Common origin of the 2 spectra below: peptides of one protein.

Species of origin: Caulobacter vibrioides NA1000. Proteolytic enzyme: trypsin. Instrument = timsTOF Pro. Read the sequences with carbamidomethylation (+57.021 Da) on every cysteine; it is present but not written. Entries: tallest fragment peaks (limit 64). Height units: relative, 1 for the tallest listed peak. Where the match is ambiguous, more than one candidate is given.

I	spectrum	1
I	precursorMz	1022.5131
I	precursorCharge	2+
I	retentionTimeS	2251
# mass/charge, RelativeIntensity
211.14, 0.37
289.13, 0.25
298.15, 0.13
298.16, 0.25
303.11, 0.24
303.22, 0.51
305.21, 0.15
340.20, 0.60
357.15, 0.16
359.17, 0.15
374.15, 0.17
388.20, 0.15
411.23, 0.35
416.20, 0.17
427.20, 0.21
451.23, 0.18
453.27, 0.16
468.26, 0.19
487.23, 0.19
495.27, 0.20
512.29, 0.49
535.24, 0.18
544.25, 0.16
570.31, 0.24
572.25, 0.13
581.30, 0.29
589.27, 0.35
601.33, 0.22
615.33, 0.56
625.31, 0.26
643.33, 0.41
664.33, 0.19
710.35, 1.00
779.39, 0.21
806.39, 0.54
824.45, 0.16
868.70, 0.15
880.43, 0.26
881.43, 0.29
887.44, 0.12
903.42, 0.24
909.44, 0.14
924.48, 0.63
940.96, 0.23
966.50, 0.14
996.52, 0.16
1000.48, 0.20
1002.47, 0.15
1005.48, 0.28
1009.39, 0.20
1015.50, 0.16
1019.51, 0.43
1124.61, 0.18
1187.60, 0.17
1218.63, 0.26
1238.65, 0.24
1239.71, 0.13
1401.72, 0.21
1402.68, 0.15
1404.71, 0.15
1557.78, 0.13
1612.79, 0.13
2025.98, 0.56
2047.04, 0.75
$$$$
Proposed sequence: GGLGMAGVYNVTTLEYDKR
Confidence in the match: 99%
Other possibilities: none found
Peak identities:
303.22 y2
359.17 GLGM internal
388.20 a5
416.20 b5
487.23 b6
544.25 b7
581.30 y4
615.33 a8
625.31 b8-H2O
643.33 b8
710.35 y5
779.39 y13^2+
806.39 b9
880.43 y15^2+
903.42 b10-NH3
924.48 y7
1002.47 b11-NH3
1019.51 b11
1124.61 y9
1238.65 y10
1401.72 y11
1557.78 y13

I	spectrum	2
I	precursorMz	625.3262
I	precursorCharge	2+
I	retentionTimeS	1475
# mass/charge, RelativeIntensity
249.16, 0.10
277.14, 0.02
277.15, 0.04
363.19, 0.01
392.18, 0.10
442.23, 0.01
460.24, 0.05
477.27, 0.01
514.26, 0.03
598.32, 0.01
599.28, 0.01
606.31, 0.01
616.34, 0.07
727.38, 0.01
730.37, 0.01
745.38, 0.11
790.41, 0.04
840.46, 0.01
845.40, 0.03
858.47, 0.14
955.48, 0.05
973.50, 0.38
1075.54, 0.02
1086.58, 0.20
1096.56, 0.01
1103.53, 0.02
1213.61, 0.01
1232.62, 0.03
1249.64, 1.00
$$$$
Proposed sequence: YLDLERPSEK
Confidence in the match: 99%
Other possibilities: none found
Peak identities:
249.16 a2
277.15 b2
363.19 y3
392.18 b3
442.23 y4-H2O
460.24 y4
514.26 DLER internal
616.34 y5
727.38 y6-H2O
745.38 y6
790.41 b6
840.46 y7-H2O
858.47 y7
973.50 y8
1075.54 a9
1086.58 y9
1103.53 b9
1249.64 parent

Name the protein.
Ubiquinol oxidase subunit 2 (qoxA, A0A0H3C994).

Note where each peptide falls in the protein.
YLDLERPSEK (261-270), GGLGMAGVYNVTTLEYDKR (309-327).

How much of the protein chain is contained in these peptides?
Covered residues: 29/353 (8%).